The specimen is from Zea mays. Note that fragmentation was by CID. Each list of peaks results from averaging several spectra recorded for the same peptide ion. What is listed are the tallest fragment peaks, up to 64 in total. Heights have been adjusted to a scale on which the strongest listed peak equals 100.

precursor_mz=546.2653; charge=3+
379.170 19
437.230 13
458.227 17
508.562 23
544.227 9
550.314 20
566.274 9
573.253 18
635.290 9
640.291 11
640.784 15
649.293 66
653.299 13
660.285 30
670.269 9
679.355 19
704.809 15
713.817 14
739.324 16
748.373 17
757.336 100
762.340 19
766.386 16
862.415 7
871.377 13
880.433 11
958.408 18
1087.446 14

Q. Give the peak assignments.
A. 757.336 y7 | 649.293 y12²⁺ | 660.285 y6 | 508.562 y14³⁺ | 550.314 b5 | 762.340 y14²⁺ | 379.170 y7²⁺ | 679.355 b6 | 573.253 y5 | 958.408 y9 | 458.227 y4 | 748.373 b7-H2O | 766.386 b7 | 739.324 y7-H2O | 640.784 y12-NH3²⁺ | 704.809 y13-H2O²⁺ | 713.817 y13²⁺ | 1087.446 y10 | 653.299 PEPIES internal | 871.377 y8 | 437.230 b4 | 640.291 y12-H2O²⁺ | 880.433 b8 | 566.274 PEPIE internal | 544.227 y10²⁺ | 862.415 b8-H2O

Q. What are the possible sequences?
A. LPEPIESNPSDHSSK, confident